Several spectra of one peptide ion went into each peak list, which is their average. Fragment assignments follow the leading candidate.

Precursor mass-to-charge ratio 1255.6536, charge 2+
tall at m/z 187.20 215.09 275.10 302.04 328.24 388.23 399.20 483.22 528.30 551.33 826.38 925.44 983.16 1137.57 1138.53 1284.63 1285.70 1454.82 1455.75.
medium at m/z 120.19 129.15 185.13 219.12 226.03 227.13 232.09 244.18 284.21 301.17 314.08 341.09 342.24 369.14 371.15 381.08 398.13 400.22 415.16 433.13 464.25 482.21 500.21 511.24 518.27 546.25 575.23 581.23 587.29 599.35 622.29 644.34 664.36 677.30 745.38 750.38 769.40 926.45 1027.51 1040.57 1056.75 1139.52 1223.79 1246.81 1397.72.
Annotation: 275.10 (y3), 388.23 (y4), 551.33 (y5), 622.29 (y6), 769.40 (y7), 826.38 (y8), 925.44 (y9), 1040.57 (y10), 1137.57 (y11), 1284.63 (y12), 1397.72 (y13), 1454.82 (y14), 983.16 (y19²⁺), 215.09 (b2), 328.24 (b3), 399.20 (b4), 546.25 (b5), 528.30 (b5-H2O), 187.20 (a2), 518.27 (a5), 371.15 (y4-NH3 or a4), 1246.81 (precursor-H2O²⁺), 120.19 (imm. F), 1138.53 (y11+i), 1285.70 (y12+i), 1455.75 (y14+i)
Suggested sequence: TLLAM[+15.9949]PENGIGLFPDVGFAYIGAK
Est. probability: 99%
Formula: C117H180N26O33S
Calculated mass: 2509.2927 Da
Explained intensity: 55%
Residues whose order the peaks leave open: T1-L2, P6-I10, G22-K24

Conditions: Taxon: Zea mays. Fragmented using HCD. Fragment tolerance: 0.5 m/z.